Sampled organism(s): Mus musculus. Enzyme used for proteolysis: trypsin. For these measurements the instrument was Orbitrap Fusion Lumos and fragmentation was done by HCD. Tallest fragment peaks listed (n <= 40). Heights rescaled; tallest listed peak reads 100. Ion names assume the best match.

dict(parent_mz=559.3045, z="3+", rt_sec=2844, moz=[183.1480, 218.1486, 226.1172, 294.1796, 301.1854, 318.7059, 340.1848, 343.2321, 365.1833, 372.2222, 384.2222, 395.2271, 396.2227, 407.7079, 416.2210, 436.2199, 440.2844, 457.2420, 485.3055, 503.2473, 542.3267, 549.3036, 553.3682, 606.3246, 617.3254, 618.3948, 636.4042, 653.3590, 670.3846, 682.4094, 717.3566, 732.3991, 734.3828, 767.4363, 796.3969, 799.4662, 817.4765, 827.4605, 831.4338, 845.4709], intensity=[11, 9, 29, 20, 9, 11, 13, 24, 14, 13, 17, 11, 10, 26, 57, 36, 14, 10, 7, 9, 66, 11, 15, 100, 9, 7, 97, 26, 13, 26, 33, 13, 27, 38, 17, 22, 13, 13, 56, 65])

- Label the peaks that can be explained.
  y2 at 218.1486; internal-PQ at 226.1172; y3-CH4SO at 301.1854; internal-PIT[Formyl] at 340.1848; b3 at 343.2321; y3 at 365.1833; y4-CH4SO at 372.2222; y8-CH4SO^2+ at 384.2222; internal-PQGL at 396.2227; y8-NH3^2+ at 407.7079; y8^2+ at 416.2210; y4 at 436.2199; b4 at 440.2844; y5-CH4SO at 485.3055; internal-PIT[Formyl]Y at 503.2473; y6-CH4SO at 542.3267; y5 at 549.3036; b5 at 553.3682; y6 at 606.3246; y7-CH4SO at 670.3846; b6 at 682.4094; y7-NH3 at 717.3566; y7 at 734.3828; y8-CH4SO at 767.4363; a7 at 817.4765; b7-H2O at 827.4605; y8 at 831.4338; b7 at 845.4709

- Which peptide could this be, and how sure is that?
  KLTPIT[Formyl]YPQGLAM[Oxidation]AK
Probability: 90%

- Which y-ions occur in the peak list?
  y2, y3, y4, y5, y6, y7 and y8.